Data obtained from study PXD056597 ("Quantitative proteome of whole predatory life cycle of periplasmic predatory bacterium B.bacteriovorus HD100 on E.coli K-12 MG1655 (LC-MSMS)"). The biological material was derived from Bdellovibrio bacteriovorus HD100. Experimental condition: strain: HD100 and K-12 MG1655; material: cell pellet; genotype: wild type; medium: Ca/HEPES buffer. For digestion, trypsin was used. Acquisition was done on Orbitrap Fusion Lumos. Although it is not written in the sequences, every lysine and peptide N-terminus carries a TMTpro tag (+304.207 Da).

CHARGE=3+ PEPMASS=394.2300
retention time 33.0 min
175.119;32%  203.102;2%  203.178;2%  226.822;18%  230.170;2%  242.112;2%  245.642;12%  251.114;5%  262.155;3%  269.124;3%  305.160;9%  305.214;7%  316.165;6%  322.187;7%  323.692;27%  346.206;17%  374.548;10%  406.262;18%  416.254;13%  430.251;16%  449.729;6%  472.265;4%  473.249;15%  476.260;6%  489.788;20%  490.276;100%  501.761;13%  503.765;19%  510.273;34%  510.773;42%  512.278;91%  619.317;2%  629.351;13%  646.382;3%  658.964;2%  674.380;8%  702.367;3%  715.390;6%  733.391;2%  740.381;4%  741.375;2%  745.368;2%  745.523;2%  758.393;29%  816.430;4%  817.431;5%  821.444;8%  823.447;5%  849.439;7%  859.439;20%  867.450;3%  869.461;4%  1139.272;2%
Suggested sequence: TERPAFR [very strong]
PTMs: only the fixed ones | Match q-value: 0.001 | Neutral mass: 1179.668 Da | Order not fixed by the main ion series: P4-A5
Fragment assignments: 175.12 y1, 245.64 y4++, 305.16 y2-NH3, 305.21 tag ion, 316.17 internal PAF, 322.19 y2, 323.69 y5++, 346.21 b3++, 406.26 b1, 430.25 b5++, 472.27 y4-H2O, 473.25 y4-NH3, 490.28 y4, 629.35 y5-NH3, 646.38 y5, 674.38 b3-NH3, 758.39 y6-NH3